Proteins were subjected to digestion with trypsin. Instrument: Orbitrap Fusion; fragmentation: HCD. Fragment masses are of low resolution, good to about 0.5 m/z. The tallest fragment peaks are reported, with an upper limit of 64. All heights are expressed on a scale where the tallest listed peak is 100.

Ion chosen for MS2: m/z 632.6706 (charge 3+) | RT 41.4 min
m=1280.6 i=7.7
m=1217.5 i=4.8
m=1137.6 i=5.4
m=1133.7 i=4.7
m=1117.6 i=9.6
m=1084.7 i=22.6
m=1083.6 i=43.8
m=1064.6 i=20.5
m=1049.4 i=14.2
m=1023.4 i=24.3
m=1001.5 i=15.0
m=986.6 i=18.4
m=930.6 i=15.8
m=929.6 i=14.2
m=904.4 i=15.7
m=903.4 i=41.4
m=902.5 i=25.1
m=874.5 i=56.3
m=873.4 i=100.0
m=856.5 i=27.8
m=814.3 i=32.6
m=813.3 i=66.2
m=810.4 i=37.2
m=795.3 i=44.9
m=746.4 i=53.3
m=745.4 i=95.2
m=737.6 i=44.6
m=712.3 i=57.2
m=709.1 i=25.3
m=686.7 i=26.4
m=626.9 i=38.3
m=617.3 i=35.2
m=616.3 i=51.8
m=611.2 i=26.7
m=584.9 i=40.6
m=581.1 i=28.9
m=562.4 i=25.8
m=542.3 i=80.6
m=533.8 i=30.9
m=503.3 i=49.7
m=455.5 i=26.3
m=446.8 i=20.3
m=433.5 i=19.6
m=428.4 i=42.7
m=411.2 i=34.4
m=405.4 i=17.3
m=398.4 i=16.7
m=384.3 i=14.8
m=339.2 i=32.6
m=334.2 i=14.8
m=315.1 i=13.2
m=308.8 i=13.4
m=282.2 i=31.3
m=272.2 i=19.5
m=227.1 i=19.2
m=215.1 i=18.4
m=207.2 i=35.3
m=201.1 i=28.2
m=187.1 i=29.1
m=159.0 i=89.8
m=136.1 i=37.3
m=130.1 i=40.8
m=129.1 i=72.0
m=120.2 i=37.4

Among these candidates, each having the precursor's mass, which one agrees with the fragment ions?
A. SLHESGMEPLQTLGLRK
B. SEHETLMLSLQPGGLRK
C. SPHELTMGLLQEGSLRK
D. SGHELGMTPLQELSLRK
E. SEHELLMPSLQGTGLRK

Select D (SGHELGMTPLQELSLRK). Matches among the b and y ions: 3 for A, 1 for B, 6 for C, 17 for D and 3 for E.

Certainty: near certain
Fragment matches: 129.1 y1-H2O, 282.2 b3, 308.8 y5++, 398.4 b8-H2O++ or y3-H2O, 411.2 b4, 446.8 b9-H2O++, 455.5 b9++, 503.3 y4, 542.3 y9++, 581.1 b6, 584.9 y15+++, 616.3 y5, 626.9 p-H2O+++, 686.7 y12++, 712.3 b7, 745.4 y6, 746.4 y6 M+1, 813.3 b8, 814.3 b8 M+1, 856.5 y7-NH3, 873.4 y7, 874.5 y7 M+1, 986.6 y8, 1023.4 b10, 1083.6 y9, 1084.7 y9 M+1, 1280.6 b12